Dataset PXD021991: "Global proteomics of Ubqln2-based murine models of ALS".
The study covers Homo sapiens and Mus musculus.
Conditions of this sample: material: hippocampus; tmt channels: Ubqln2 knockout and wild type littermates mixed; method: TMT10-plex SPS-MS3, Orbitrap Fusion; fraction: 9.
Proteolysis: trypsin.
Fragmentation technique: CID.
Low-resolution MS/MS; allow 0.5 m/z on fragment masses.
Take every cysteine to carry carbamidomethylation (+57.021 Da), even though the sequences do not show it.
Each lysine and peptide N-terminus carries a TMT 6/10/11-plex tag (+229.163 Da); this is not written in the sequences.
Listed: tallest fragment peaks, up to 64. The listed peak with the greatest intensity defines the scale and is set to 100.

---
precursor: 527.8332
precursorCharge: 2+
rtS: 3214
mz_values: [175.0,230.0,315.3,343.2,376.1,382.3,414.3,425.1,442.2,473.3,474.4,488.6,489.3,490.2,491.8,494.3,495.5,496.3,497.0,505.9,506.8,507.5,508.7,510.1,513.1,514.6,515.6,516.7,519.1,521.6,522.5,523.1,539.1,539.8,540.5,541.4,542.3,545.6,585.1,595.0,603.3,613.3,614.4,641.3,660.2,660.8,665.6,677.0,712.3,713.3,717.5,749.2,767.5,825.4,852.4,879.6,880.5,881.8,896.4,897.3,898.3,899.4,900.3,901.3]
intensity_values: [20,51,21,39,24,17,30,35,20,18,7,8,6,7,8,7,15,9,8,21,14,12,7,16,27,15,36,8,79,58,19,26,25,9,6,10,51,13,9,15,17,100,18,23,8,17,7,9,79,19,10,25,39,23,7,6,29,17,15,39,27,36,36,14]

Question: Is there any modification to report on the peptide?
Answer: Modifications to report: none.

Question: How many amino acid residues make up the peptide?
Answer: Residues: 8.

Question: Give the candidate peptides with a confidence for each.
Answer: LAQAPGLR
Est. probability: 0.99

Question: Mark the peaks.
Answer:
175.0	y1
315.3	a1
343.2	b1
414.3	b2
442.2	y4
519.1	parent-H2O^2+
542.3	b3
613.3	b4
614.4	b4 isotope
641.3	y6
712.3	y7
713.3	y7 isotope
767.5	b6
880.5	b7

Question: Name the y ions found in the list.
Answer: y1, y4, y6 and y7.

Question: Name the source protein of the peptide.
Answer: Cadherin EGF LAG seven-pass G-type receptor 2 (CELSR2, Q9HCU4, Homo sapiens), residues 150 to 157 (shared; other genes: 1).

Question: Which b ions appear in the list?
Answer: b1, b2, b3, b4, b6 and b7.

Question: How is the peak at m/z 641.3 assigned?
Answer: Ion y6 is the peak at m/z 641.3: the last 6 residues (QAPGLR), charge 1+.